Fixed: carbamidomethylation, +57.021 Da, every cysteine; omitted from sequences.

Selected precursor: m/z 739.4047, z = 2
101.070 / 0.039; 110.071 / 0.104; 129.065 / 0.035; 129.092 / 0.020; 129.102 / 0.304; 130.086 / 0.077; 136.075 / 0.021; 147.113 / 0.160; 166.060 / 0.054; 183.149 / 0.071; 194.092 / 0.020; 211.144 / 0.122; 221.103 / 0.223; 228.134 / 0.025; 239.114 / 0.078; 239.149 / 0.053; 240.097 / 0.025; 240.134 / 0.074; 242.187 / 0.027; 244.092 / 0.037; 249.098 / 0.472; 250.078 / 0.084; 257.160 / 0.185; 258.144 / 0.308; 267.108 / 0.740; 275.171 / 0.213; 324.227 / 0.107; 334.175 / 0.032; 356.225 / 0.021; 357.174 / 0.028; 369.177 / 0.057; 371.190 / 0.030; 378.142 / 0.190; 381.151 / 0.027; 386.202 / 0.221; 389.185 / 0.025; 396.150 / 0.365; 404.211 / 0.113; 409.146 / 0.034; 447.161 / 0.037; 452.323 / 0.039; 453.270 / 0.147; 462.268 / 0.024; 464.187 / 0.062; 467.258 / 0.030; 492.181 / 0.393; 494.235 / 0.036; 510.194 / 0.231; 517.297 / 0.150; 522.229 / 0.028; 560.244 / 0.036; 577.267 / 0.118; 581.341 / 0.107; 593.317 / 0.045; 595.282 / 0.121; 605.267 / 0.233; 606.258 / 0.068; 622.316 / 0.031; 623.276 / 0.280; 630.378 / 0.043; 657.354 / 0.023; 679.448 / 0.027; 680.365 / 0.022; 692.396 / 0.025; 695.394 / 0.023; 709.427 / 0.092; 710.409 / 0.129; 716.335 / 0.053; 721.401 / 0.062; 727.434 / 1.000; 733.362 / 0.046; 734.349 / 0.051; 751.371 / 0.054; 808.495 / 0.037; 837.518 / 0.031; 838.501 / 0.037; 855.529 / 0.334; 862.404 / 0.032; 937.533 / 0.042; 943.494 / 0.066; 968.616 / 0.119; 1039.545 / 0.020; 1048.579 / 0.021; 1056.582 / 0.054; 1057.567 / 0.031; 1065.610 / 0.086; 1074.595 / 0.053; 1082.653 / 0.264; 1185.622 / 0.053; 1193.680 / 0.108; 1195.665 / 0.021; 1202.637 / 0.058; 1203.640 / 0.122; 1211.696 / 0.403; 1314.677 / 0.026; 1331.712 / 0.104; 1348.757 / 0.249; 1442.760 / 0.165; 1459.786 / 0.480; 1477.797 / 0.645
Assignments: y(1) 147.113 | y(2) 275.171 | y(3) 404.211 | y(4) 517.297 | y(5) 630.378 | y(6) 727.434 | y(7) 855.529 | y(8) 968.616 | y(9) 1082.653 | y(10) 1211.696 | y(11) 1348.757 | b(2) 267.108 | b(3) 396.150 | b(4) 510.194 | b(5) 623.276 | b(6) 751.371 | b(9) 1074.595 | b(10) 1203.640 | y(1)-H2O 129.102 | y(1)-NH3 130.086 | y(2)-H2O 257.160 | y(2)-NH3 258.144 | y(3)-H2O 386.202 | y(6)-H2O 709.427 | y(6)-NH3 710.409 | y(7)-H2O 837.518 | y(7)-NH3 838.501 | y(10)-H2O 1193.680 | b(2)-H2O 249.098 | b(3)-H2O 378.142 | b(4)-H2O 492.181 | b(5)-H2O 605.267 | b(6)-H2O 733.362 | b(6)-NH3 734.349 | b(8)-H2O 943.494 | b(9)-H2O 1056.582 | b(9)-NH3 1057.567 | b(10)-H2O 1185.622 | b(10)-H2O^2 593.317 | b(11)-NH3 1314.677 | a(2) 239.114 | a(5) 595.282 | p 1477.797 | int. PL-CO 183.149 | int. PL 211.144 | int. NL 228.134 | int. LK 242.187 | int. EN 244.092 | int. PLL 324.227 | int. NLK 356.225 | int. ENL 357.174 | int. LEQ 371.190 | int. HEN 381.151 | int. LKPL 452.323 | int. PLLE 453.270 | int. HENL 494.235 | imm. Q 101.070 | imm. H 110.071
Putative IDs:
* EHENLKPLLEQK | high, 99%
Modified residues: none; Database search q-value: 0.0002

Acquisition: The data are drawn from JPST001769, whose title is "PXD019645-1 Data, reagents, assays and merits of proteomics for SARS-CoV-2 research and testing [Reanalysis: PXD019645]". Protease used: trypsin. The spectra were recorded on Orbitrap Fusion Lumos.